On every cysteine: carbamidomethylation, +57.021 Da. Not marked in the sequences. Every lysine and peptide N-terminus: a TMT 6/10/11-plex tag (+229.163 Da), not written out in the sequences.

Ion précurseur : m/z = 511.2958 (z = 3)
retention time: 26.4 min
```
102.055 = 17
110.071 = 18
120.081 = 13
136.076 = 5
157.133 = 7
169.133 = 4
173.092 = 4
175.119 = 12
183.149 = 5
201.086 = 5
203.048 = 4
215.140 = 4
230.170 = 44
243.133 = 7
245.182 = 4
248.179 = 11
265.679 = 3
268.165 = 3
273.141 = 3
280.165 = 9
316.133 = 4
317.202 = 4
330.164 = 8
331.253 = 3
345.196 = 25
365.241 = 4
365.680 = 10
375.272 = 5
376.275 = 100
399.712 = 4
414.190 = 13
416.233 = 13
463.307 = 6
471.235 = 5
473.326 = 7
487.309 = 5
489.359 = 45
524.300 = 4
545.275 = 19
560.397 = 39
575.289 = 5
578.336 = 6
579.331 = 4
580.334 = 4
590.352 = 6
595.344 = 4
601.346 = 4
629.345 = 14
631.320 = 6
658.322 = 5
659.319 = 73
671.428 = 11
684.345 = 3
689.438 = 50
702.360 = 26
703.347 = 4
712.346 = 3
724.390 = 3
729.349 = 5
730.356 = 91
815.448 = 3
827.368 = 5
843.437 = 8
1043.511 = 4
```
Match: N(deam)AENAIEALK [high, 99%]
Modified residues: deamidation on N1
Chemical formula: C61[13C]8H116N14[15N]2O22
Theoretical neutral mass: 1530.8659 Da
Error: -0.2 ppm
Matched intensity: 71%
Bond coverage: 9 of 9
Measured neutral mass: 1530.866 Da
Stretches of unproven order: none
Fragment annotation: {"376.275": "y1+", "489.359": "y2+", "245.182": "y2++", "560.397": "y3+", "689.438": "y4+", "345.196": "b1+", "416.233": "b2+", "545.275": "b3+", "659.319": "b4+", "730.356": "b5+", "843.437": "b6+", "1043.511": "b8+", "671.428": "y4-H2O+", "712.346": "b5-H2O+", "317.202": "a1+", "631.320": "a4+", "702.360": "a5+", "815.448": "a6+", "173.092": "internal AE-CO", "201.086": "internal AE", "215.140": "internal IE-CO", "243.133": "internal IE", "102.055": "immonium E", "230.170": "tag ion"}

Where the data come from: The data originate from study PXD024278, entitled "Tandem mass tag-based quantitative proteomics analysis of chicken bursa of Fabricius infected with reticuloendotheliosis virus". The sample under study is from Gallus gallus. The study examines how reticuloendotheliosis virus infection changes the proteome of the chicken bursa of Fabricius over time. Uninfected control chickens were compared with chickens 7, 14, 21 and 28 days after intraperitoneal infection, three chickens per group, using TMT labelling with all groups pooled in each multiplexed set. Recorded for this sample: strain: specific-pathogen-free chicken; material: bursa of Fabricius; fraction: 5. Digestion enzyme: trypsin. Spectra were acquired by HCD fragmentation; the instrument was Q Exactive Plus.